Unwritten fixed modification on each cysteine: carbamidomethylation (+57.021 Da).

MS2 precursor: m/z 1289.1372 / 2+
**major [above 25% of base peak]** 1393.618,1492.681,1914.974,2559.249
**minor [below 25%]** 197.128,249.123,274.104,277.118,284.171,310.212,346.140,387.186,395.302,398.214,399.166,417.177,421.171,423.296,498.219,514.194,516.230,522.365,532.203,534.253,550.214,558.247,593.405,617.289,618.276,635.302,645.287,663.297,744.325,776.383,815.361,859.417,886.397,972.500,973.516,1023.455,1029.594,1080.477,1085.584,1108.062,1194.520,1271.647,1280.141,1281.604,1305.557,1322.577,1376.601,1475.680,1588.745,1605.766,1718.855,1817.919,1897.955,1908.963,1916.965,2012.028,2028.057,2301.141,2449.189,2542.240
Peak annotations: 197.128 (PV internal) | 249.123 (a2+) | 274.104 (SAD internal) | 277.118 (b2+) | 284.171 (y2+) | 310.212 (IPV internal) | 346.140 (b3-H2O+) | 387.186 (SADI internal) | 398.214 (y3+) | 417.177 (b4-H2O+) | 421.171 (FSAD internal) | 423.296 (IPVL internal) | 522.365 (PVLIV internal) | 532.203 (b5-H2O+) | 550.214 (b5+) | 558.247 (y4+) | 593.405 (PVLIVA internal) | 635.302 (a6+) | 645.287 (b6-H2O+) | 663.297 (b6+) | 744.325 (y5+) | 815.361 (y6+) | 859.417 (b8+) | 886.397 (y7+) | 972.500 (b9+) | 1023.455 (y8+) | 1080.477 (y9+) | 1085.584 (b10+) | 1194.520 (y10+) | 1305.557 (y11-NH3+) | 1322.577 (y11+) | 1393.618 (y12+) | 1492.681 (y13+) | 1588.745 (y14-NH3+) | 1605.766 (y14+) | 1718.855 (y15+) | 1817.919 (y16+) | 1897.955 (y17-NH3+) | 1914.974 (y17+) | 2028.057 (y18+) | 2301.141 (y21+)
Putative peptide: EFSADIPVLIVAQNGHAAWCNHK
Chance of being right: 99%
Alternatives: nothing close
Modified residues: only the fixed ones; Calculated mass: 2576.2594 Da; Precursor error: +0.2 ppm; Backbone bonds with an ion: 18 of 22; Order taken from the database: E1-F2, S3-D5, H22-K23

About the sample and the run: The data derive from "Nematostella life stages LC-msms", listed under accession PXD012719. Taxonomy: Nematostella vectensis. The protein sample was treated with trypsin for digestion. Measured on Q Exactive. Multiply charged fragments may be listed at their singly charged m/z, since the data were charge-deconvoluted.